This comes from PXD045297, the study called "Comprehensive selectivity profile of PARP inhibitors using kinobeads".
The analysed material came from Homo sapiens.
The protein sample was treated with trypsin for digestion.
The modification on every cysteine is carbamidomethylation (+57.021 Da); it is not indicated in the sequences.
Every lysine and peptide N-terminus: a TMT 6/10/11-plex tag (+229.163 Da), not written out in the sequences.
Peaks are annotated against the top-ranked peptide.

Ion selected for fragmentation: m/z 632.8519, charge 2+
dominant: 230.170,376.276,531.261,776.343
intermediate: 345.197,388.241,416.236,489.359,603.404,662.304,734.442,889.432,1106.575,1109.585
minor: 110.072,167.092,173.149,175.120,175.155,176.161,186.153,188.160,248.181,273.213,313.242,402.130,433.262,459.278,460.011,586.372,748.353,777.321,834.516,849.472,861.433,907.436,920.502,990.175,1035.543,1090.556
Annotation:
376.28: y1+ +K
489.36: y2+ +I
603.40: y3+ +N
734.44: y4+ +M
849.47: y5+ +D
920.50: y6+ +A
345.20: b1+ +D
416.24: b2+ +A
531.26: b3+ +D
662.30: b4+ +M
776.34: b5+ +N
889.43: b6+ +I
586.37: y3-NH3+
388.24: a2+
748.35: a5+
861.43: a6+
230.17: whole tag
Proposed sequence: DADMNIK
Estimated probability: 99%
Modified residues: only the fixed ones | Theoretical neutral mass: 1263.6899 Da | Error: -0.5 ppm | Intensity explained: 78% | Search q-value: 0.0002 | Measured neutral mass: 1263.689 Da | Termini: one end was not made by the enzyme | Order not shown by the fragments: none